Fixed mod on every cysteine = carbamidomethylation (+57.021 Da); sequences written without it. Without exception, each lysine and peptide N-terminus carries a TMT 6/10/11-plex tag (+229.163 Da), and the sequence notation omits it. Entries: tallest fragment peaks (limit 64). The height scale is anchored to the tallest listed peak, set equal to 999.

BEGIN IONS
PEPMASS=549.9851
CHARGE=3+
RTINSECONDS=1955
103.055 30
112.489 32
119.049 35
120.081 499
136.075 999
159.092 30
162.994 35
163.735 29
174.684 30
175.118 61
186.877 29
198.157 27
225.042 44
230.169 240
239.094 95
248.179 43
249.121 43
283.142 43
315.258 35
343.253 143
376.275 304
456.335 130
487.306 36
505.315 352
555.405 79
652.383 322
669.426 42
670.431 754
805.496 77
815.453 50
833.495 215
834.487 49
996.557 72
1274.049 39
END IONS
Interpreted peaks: y(1) 376.275, y(2) 505.315, y(3) 652.383, y(4) 815.453, b(1) 343.253, b(2) 456.335, b(3) 555.405, b(4) 670.431, b(5) 833.495, b(6) 996.557, y(2)-H2O 487.306, a(1) 315.258, a(5) 805.496, imm F 120.081, imm Y 136.075, cleaved tag 230.169
Ranked matches: {"LLVDYYFEK": 0.99}
Monoisotopic mass: 1646.9325 Da
Matched intensity: 85%
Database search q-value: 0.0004
Protein match: Copine-3 (CPNE1, A0A8V0ZZN9)
Protein positions: 61-69
Order taken from the database: none

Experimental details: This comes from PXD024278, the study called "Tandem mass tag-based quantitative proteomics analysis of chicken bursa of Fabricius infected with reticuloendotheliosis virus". The specimen is from Gallus gallus. The sample: strain: specific-pathogen-free chicken; material: bursa of Fabricius; fraction: 5. Proteins were digested with trypsin. MS2 spectra: HCD, acquired on Q Exactive Plus.